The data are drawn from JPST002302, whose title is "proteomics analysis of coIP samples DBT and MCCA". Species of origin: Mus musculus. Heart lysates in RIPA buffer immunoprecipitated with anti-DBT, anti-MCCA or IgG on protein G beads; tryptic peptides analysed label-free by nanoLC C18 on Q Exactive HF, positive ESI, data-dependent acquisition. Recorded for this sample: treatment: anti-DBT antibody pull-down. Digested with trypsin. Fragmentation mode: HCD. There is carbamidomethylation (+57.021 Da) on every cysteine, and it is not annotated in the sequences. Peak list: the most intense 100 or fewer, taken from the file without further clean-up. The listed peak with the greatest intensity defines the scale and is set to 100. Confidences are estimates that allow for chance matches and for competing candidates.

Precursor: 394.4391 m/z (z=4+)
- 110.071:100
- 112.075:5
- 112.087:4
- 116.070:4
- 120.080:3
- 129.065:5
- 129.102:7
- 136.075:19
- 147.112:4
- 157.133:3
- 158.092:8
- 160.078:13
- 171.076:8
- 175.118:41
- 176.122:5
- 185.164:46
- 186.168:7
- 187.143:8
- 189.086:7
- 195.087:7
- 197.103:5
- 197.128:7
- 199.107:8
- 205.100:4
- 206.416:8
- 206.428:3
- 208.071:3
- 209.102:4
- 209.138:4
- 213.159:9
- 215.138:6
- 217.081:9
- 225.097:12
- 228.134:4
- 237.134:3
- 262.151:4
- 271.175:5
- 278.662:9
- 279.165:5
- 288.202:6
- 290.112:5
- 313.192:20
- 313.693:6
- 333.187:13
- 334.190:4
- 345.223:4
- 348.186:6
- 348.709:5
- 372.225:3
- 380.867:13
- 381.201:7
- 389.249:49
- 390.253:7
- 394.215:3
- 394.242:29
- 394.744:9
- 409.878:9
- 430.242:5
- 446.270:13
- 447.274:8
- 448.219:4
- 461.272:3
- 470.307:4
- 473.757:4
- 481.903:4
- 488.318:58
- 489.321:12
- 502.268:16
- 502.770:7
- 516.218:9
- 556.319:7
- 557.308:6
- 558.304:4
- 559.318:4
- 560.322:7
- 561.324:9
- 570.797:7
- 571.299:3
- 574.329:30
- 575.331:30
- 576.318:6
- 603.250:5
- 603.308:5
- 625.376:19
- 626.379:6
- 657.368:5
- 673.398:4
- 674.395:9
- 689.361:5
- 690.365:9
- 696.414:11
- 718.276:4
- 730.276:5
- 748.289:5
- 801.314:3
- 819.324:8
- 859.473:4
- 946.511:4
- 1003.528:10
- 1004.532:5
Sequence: MTDSHGSYAHVTIR
Chance of being right: 0.99
Modified residues: none
Molecular formula: C66H103N21O22S
Precursor mass error: -2.2 ppm
Cleavages seen: 13 of 13
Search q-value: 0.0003
Taxon: Mus musculus
Measured neutral mass: 1573.727 Da
Order not shown by the fragments: none
What each peak is:
Imm-H: 110.071
y4: 488.318
y3: 389.249
y1: 175.118
y5^2: 313.192
y5: 625.376
Imm-Y: 136.075
y9^2: 502.268
y10^3: 380.867
y4 isotope: 489.321
int SH: 225.097
y6: 696.414
y9: 1003.528
y11^3: 409.878
int TD: 217.081
y1-NH3: 158.092
int TI-CO: 187.143
y3 isotope: 390.253
int TI-H2O: 197.128
y10^2: 570.797
y9^2 isotope: 502.770
int HG: 195.087
y10^3 isotope: 381.201
int TD-CO: 189.086
y2: 288.202
y5^2 isotope: 313.693
y5 isotope: 626.379
int TI: 215.138
y6^2: 348.709
int SH-CO: 197.103
y1 isotope: 176.122
y2-NH3: 271.175
y7^2: 430.242
y9 isotope: 1004.532
y13^3: 481.903
int AH: 209.102
y12^3: 448.219
y8: 946.511
y7: 859.473
y8^2: 473.757
int HV-CO: 209.138
Imm-R-NH3: 112.087
y4-H2O: 470.307
a2: 205.100
int HV: 237.134
y10^2 isotope: 571.299
y3-NH3: 372.225
Likely also present: LVQIASR, 2+, precursor 393.74. Ions: b2 213.159, y2 262.151, y3 333.187, y4 446.270, y5 574.329, y6 673.398